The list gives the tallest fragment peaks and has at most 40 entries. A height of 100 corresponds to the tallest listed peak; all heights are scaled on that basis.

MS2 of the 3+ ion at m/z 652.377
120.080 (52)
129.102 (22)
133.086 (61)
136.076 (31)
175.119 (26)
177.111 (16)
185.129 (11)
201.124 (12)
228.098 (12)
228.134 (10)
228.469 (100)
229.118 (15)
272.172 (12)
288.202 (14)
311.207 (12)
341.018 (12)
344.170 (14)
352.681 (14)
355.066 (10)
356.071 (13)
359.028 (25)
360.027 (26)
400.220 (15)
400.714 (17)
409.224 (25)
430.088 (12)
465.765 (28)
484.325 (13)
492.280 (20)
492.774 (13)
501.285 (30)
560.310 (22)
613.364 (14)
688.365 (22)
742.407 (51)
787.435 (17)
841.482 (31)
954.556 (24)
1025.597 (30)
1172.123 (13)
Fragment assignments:
175.119	y1+ +R
272.172	y2+ +P
484.325	y4+ +VL
613.364	y5+ +E
742.407	y6+ +E
841.482	y7+ +V
954.556	y8+ +L
1025.597	y9+ +A
352.681	b6++
409.224	b7++ +L
465.765	b8++ +L
501.285	b9++ +A
344.170	b6-NH3++
400.220	b7-H2O++
400.714	b7-NH3++
492.280	b9-H2O++
492.774	b9-NH3++
185.129	internal LA
201.124	internal VE-CO
229.118	internal VE
Sequence: QHRGPQLLALVEEVLPR
Confidence in the match: confident, 99%
Modifications: none | Molecular formula: C87H147N27O24 | Calculated mass: 1954.1112 Da | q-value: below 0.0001 | Observed mass: 1954.109 Da

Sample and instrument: Sample origin: Homo sapiens. The sample: strain: HEK-293T; material: nuclear extract; extract: mNeonGreen-Trap immunoprecipitation. The digest was prepared with trypsin. Spectra were recorded on Orbitrap Exploris 480 using HCD fragmentation.